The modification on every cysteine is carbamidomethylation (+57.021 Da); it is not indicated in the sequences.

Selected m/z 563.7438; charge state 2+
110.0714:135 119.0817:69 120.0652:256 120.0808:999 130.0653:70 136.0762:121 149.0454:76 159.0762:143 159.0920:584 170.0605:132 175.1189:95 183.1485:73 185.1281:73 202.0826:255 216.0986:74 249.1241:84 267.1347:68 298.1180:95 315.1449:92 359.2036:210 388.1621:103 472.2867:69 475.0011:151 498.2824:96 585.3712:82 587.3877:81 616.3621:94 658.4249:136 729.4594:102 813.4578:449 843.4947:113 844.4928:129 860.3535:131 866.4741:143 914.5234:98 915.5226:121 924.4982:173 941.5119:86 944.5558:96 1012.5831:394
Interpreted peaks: 120.0652 (y1), 120.0808 (imm. F), 159.0920 (imm. W), 202.0826 (b2), 249.1241 (y2-H2O), 267.1347 (y2), 388.1621 (b3), 860.3535 (b8)
Leading candidate: SNWEAGNTFT [65%] / other [35%]

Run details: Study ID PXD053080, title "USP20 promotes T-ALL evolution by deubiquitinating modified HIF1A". The material is from Homo sapiens. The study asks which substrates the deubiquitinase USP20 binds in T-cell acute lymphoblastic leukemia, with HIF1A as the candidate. Proteolysis: trypsin. For these measurements the instrument was Orbitrap Exploris 480. The software merged each recognised isotope cluster into one peak at charge 1.